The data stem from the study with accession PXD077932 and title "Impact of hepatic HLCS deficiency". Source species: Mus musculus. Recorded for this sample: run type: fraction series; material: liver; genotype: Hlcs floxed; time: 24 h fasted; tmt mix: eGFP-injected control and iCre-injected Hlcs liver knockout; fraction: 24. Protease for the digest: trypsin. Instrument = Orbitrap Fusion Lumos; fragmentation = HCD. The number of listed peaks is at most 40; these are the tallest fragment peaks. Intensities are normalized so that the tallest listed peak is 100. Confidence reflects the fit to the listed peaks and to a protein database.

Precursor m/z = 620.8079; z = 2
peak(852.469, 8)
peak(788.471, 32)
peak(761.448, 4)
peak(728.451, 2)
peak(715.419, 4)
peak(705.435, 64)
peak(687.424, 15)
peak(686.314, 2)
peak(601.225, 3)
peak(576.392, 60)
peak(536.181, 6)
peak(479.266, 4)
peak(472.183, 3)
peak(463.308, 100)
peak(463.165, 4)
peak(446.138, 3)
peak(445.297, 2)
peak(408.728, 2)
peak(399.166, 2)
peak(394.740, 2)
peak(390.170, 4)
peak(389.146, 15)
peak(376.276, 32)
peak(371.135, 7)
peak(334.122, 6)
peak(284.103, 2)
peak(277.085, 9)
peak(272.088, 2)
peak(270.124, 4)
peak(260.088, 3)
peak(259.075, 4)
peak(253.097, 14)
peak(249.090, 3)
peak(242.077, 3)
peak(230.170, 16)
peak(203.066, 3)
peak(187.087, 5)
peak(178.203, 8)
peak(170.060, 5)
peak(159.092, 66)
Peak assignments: y1 +K(tmt) 376.276 | y2 +S 463.308 | y3 +L 576.392 | y4 +E 705.435 | y5 +M(ox) 852.469 | b2 +SD 203.066 | b3 +W 389.146 | b4 +M(ox) 536.181 | y2-H2O 445.297 | y4-H2O 687.424 | y5-CH4SO 788.471 | b3-H2O 371.135 | b4-CH4SO 472.183 | b5-CH4SO 601.225 | internal M(ox)E-CO 249.090 | internal M(ox)E-H2O 259.075 | internal M(ox)E 277.085 | internal WM(ox) 334.122 | internal M(ox)EL 390.170 | internal WM(ox)E 463.165 | imm. W 159.092 | whole tag 230.170
Peptide call: SDWM(ox)ELSK(tmt) (confident)
Elemental formula: C51[13C]4H86N11[15N]O18S | Monoisotopic mass: 1239.6008 Da | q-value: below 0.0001 | Protein match: Dihydropyrimidine dehydrogenase [NADP(+)] (Dpyd, Q8CHR6) | Species: Mus musculus | Observed mass: 1239.601 Da